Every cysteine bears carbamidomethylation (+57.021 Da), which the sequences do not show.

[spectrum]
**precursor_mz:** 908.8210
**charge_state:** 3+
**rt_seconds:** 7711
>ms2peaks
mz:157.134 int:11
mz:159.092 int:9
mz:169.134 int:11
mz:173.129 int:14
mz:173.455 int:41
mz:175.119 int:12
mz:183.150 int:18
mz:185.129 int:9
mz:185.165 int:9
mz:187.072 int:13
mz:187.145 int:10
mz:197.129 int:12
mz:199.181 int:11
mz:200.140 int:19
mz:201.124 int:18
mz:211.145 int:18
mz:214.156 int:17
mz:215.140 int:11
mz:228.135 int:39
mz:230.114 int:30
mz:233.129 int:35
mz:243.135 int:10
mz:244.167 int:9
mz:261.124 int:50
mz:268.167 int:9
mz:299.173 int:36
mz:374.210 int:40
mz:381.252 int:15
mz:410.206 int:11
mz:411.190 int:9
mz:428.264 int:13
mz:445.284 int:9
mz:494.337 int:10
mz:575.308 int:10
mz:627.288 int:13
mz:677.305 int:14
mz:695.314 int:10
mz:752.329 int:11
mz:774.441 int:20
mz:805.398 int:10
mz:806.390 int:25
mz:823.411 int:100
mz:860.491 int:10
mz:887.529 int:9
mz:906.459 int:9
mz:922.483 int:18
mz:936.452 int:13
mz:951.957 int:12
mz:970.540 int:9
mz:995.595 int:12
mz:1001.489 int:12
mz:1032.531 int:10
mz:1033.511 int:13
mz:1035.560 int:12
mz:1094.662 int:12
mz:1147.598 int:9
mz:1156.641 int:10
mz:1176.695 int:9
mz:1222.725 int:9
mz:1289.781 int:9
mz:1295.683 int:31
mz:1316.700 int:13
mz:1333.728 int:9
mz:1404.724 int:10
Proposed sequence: LGLPLPYN[Deamidated]TFGAAIPYLVPVNDNHK
Confidence: 0.75
Other contenders: LGLPLPYNTFGAAIPYLVPVNDNHK isolated at M+1, probability 0.05; none of these, probability 0.20
Either deamidation, or the instrument picked a heavier isotope.
Measured neutral mass: 2723.441 Da
Ions assigned (best match): y5 at 627.288, y7 at 823.411, y8 at 922.483, y9 at 1035.560, y11 at 1295.683, b4 at 381.252, b5 at 494.337, b9 at 970.540, b13 at 1316.700, y7-H2O at 805.398, y7-NH3 at 806.390, internal GLP at 268.167, internal LPY at 374.210, internal PVNDNH at 677.305

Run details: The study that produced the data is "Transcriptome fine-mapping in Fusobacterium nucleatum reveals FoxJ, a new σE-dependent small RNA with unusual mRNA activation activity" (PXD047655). Species sampled: Fusobacterium nucleatum subsp. nucleatum ATCC 23726. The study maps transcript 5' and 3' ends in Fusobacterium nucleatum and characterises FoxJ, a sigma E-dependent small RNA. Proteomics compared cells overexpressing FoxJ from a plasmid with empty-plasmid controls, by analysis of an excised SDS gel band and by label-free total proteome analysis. Sample conditions: strain: ATCC 23726; material: cells; genome: NZ_CP028109.1. The protease here was trypsin. These are HCD spectra acquired on Orbitrap Fusion.